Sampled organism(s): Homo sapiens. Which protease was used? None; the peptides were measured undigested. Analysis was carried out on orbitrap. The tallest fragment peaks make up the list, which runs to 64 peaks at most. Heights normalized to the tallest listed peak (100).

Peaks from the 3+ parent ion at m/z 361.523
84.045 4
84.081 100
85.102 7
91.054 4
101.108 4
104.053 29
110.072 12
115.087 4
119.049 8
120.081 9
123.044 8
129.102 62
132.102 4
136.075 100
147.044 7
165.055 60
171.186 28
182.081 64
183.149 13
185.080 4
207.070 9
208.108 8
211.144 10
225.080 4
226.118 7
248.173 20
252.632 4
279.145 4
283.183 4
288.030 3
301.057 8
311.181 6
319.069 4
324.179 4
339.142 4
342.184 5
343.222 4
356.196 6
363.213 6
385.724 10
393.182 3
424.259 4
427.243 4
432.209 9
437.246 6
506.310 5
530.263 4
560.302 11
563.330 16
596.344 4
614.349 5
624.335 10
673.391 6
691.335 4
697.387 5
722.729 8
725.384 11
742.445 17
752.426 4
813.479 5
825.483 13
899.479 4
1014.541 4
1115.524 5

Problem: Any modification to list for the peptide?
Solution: None.

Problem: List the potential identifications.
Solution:
1. KTSDKPLMY, almost certain, 99%

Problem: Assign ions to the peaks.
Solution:
84.081 → immonium K-NH3
101.108 → a1
104.053 → immonium M
136.075 → immonium Y
182.081 → y1
342.184 → internal PLM
385.724 → b7++
432.209 → b4
560.302 → b5
752.426 → b7-H2O

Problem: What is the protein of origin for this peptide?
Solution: Ubinuclein-2 (UBN2, Q6ZU65), residues 972 to 980.